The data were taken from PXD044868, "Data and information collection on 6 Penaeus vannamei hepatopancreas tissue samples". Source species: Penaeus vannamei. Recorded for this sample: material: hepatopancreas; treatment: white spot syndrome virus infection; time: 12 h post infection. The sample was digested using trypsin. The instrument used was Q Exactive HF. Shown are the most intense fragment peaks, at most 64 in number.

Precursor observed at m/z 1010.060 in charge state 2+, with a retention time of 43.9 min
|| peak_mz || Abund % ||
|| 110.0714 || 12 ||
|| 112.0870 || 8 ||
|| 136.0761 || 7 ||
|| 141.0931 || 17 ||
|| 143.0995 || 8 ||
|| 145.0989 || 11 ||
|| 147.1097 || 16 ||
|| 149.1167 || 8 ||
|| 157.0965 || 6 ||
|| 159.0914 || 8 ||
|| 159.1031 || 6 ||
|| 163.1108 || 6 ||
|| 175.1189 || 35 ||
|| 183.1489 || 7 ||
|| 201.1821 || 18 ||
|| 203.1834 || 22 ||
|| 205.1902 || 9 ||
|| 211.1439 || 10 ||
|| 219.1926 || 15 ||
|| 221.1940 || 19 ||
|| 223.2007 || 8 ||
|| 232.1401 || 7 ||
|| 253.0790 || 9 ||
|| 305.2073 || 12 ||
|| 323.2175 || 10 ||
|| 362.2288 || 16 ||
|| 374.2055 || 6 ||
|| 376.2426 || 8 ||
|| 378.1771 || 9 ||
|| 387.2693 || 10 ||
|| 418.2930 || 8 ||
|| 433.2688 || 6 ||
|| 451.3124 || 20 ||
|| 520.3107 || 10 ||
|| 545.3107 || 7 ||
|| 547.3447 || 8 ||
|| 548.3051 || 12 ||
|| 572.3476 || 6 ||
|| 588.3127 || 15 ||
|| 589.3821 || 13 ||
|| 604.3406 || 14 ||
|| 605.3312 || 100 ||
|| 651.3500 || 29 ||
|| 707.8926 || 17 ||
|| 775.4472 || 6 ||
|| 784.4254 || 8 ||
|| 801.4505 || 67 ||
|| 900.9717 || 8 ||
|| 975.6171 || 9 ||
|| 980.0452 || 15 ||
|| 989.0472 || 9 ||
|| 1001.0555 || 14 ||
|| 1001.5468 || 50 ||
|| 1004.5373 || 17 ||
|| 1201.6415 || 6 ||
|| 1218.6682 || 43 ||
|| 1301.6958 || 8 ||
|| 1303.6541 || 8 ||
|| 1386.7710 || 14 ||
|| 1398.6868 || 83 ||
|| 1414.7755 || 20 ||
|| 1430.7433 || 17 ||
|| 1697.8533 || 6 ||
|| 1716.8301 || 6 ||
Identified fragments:
  112.0870 imm(R-NH3)
  136.0761 imm(Y)
  175.1189 y1
  183.1489 int(IP-CO)
  211.1439 int(IP)
  232.1401 y2
  362.2288 b1
  374.2055 int(PLY)
  378.1771 y3-NH3
  433.2688 b2
  572.3476 b3-NH3
  588.3127 y5-NH3
  651.3500 b10^2
  707.8926 b11^2
  775.4472 y7
  784.4254 b5-NH3
  801.4505 b5
  1001.0555 precursor-H2O^2
  1001.5468 precursor-NH3^2
  1201.6415 y11-NH3
  1218.6682 y11
  1301.6958 b10
  1414.7755 b11
  1430.7433 y13
ID: [iTRAQ8plex]-GARPDQMALGIPLYGR, confident
Modified residues: an iTRAQ 8-plex tag on the N-terminus | Formula: C82[13C]7H147N26[15N]O24S | Monoisotopic mass: 2018.1038 Da | Share of listed intensity explained: 41% | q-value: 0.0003 | Order not fixed by the main ion series: P4-D5, Q6-L9, P12-Y14